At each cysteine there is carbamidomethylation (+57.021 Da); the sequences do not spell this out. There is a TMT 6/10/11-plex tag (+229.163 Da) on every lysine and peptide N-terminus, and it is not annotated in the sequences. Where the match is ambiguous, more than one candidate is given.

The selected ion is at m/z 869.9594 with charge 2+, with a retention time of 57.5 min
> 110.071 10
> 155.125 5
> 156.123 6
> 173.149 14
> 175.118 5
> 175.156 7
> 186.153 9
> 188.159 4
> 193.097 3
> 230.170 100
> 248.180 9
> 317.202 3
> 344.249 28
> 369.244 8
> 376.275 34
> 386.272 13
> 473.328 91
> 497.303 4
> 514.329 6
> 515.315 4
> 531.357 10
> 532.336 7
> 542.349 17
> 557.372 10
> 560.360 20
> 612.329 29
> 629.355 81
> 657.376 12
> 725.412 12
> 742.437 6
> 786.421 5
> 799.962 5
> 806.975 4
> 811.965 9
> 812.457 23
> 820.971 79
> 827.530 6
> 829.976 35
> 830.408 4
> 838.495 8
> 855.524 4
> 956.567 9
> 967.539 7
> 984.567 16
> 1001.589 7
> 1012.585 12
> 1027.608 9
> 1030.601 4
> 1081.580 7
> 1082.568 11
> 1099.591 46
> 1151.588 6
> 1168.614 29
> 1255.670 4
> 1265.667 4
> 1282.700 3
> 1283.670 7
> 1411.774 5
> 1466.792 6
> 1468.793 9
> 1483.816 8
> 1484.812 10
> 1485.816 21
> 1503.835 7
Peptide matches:
#1 RAGDLLEDS[Phospho]PK (confident, 99%)
Molecular formula: C66[13C]8H126N17[15N]2O26P | Error: -1.5 ppm | Explained intensity: 66% | Bonds covered: 9 of 10 | Source protein: Hepatoma-derived growth factor (HDGF, P51858) | Measured neutral mass: 1737.904 Da | Order taken from the database: A2-G3
Ions assigned:
tag ion: 230.170
y1: 376.275
b1: 386.272
y2: 473.328
b3-NH3: 497.303
b3: 514.329
y3-H3PO4: 542.349
b4-NH3: 612.329
b4: 629.355
y4-H3PO4: 657.376
b5-NH3: 725.412
b5: 742.437
y5-H3PO4: 786.421
precursor-H3PO4^2+: 820.971
a6: 827.530
b6-NH3: 838.495
b6: 855.524
a7: 956.567
b7-NH3: 967.539
b7: 984.567
y7-H3PO4: 1012.585
b8-H2O: 1081.580
b8-NH3: 1082.568
b8: 1099.591
b9-H3PO4: 1168.614
y10-H3PO4: 1255.670
b10-H3PO4: 1265.667

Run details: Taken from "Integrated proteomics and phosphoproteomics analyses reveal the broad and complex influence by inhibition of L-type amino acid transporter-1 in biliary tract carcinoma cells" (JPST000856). Sample species: Homo sapiens. Sample conditions: strain: HuCCT1; material: biliary tract cancer cells; extract: IMAC phosphopeptide enrichment. The peptides result from digestion with trypsin. Measured on Q Exactive.